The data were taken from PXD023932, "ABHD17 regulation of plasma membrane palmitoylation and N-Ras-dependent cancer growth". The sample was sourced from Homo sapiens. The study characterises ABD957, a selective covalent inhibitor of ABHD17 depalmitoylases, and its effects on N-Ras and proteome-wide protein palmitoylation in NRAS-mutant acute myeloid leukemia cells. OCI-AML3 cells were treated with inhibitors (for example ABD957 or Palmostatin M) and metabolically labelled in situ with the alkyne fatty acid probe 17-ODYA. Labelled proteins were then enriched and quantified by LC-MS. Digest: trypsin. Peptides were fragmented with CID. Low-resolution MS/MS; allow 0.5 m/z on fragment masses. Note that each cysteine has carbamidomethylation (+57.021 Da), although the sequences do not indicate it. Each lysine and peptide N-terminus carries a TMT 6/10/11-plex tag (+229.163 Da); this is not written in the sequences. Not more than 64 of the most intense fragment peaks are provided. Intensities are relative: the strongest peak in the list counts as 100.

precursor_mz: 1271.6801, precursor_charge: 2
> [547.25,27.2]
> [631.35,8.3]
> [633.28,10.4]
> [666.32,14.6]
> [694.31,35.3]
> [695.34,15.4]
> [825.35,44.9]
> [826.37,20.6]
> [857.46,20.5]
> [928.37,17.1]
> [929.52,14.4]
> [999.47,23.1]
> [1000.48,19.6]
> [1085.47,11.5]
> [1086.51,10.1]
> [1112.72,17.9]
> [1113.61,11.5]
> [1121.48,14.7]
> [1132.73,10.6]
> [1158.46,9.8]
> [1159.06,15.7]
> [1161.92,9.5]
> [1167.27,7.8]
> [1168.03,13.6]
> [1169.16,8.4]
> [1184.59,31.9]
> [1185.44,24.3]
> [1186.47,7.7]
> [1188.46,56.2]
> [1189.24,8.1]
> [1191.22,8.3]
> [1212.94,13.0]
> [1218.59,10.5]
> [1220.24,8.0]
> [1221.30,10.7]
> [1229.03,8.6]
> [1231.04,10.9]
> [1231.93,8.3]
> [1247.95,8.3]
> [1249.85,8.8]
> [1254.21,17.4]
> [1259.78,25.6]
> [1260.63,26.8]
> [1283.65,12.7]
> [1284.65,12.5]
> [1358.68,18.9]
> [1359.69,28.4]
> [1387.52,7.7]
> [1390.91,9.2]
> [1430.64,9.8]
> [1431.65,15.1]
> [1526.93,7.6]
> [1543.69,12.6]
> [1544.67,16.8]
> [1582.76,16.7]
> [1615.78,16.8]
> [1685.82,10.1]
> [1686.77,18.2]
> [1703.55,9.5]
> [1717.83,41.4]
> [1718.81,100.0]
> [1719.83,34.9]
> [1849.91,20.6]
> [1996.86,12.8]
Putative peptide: TSEFMPYVVFIAAPELETLR, confident, 99%
Formula: C116[13C]4H185N24[15N]O33S | Theoretical neutral mass: 2541.3392 Da | Precursor error: +2.5 ppm | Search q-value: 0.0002 | From protein: Protein PALS2 (PALS2, Q9NZW5) | Location: 446-465 | Species: Homo sapiens
Labelled peaks:
> [547.25,27.2] <b3>
> [631.35,8.3] <y5>
> [633.28,10.4] <n/a>
> [666.32,14.6] <a4>
> [694.31,35.3] <b4>
> [695.34,15.4] <b4 M+1>
> [825.35,44.9] <b5>
> [826.37,20.6] <b5 M+1>
> [857.46,20.5] <y7>
> [928.37,17.1] <y8>
> [929.52,14.4] <n/a>
> [999.47,23.1] <y9>
> [1000.48,19.6] <n/a>
> [1085.47,11.5] <b7>
> [1086.51,10.1] <n/a>
> [1112.72,17.9] <y10>
> [1113.61,11.5] <y10 M+1>
> [1121.48,14.7] <n/a>
> [1132.73,10.6] <n/a>
> [1158.46,9.8] <n/a>
> [1159.06,15.7] <n/a>
> [1161.92,9.5] <n/a>
> [1167.27,7.8] <n/a>
> [1168.03,13.6] <n/a>
> [1169.16,8.4] <n/a>
> [1184.59,31.9] <b8>
> [1185.44,24.3] <b8 M+1>
> [1186.47,7.7] <n/a>
> [1188.46,56.2] <n/a>
> [1189.24,8.1] <n/a>
> [1191.22,8.3] <n/a>
> [1212.94,13.0] <n/a>
> [1218.59,10.5] <n/a>
> [1220.24,8.0] <n/a>
> [1221.30,10.7] <n/a>
> [1229.03,8.6] <n/a>
> [1231.04,10.9] <n/a>
> [1231.93,8.3] <n/a>
> [1247.95,8.3] <n/a>
> [1249.85,8.8] <n/a>
> [1254.21,17.4] <n/a>
> [1259.78,25.6] <y11>
> [1260.63,26.8] <n/a>
> [1283.65,12.7] <b9>
> [1284.65,12.5] <b9 M+1>
> [1358.68,18.9] <y12>
> [1359.69,28.4] <n/a>
> [1387.52,7.7] <n/a>
> [1390.91,9.2] <n/a>
> [1430.64,9.8] <b10>
> [1431.65,15.1] <n/a>
> [1526.93,7.6] <n/a>
> [1543.69,12.6] <b11>
> [1544.67,16.8] <n/a>
> [1582.76,16.7] <n/a>
> [1615.78,16.8] <n/a>
> [1685.82,10.1] <b13>
> [1686.77,18.2] <n/a>
> [1703.55,9.5] <n/a>
> [1717.83,41.4] <y15>
> [1718.81,100.0] <n/a>
> [1719.83,34.9] <n/a>
> [1849.91,20.6] <n/a>
> [1996.86,12.8] <n/a>